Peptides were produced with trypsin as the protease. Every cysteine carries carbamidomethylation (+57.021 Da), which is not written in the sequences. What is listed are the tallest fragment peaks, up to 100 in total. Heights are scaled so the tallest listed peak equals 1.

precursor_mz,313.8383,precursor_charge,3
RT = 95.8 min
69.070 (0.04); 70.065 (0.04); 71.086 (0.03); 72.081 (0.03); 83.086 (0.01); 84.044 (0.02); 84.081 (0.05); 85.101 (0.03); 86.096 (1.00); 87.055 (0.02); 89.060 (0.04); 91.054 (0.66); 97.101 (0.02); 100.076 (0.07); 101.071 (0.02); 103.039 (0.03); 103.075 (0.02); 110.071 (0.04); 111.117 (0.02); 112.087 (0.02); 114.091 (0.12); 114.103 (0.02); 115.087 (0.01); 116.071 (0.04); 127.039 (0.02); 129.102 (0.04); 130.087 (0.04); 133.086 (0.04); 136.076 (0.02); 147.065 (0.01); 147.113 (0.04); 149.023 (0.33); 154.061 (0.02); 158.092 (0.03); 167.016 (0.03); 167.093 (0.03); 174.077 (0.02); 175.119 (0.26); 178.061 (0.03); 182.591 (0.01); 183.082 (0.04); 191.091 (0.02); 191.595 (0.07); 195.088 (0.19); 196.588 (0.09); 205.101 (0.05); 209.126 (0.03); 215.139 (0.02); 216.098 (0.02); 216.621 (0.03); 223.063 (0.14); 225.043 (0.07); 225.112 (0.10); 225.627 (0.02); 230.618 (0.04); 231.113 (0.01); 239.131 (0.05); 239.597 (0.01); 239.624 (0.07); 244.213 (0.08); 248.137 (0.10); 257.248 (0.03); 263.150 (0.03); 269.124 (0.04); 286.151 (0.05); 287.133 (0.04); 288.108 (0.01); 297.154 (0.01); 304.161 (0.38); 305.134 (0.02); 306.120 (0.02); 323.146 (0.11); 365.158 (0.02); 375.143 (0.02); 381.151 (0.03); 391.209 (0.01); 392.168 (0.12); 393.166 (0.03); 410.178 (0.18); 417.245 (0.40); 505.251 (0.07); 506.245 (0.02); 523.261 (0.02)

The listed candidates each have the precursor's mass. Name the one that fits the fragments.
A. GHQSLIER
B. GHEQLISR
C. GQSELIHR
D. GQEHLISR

A fits best.

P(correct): 0.99
Explained peaks: 84.04 [immonium E-H2O] | 86.10 [immonium L/I] | 101.07 [immonium Q] | 110.07 [immonium H] | 112.09 [immonium R-NH3] | 158.09 [y1-NH3+] | 167.09 [a2+] | 175.12 [y1+] | 195.09 [b2+] | 196.59 [b4-H2O++] | 209.13 [y3++] | 216.10 [internal-QS] | 286.15 [y2-H2O+] | 287.13 [y2-NH3+] | 304.16 [y2+] | 305.13 [b3-H2O+] | 306.12 [b3-NH3+] | 323.15 [b3+] | 392.17 [b4-H2O+] | 410.18 [b4+] | 417.25 [y3+] | 505.25 [b5-H2O+] | 523.26 [b5+]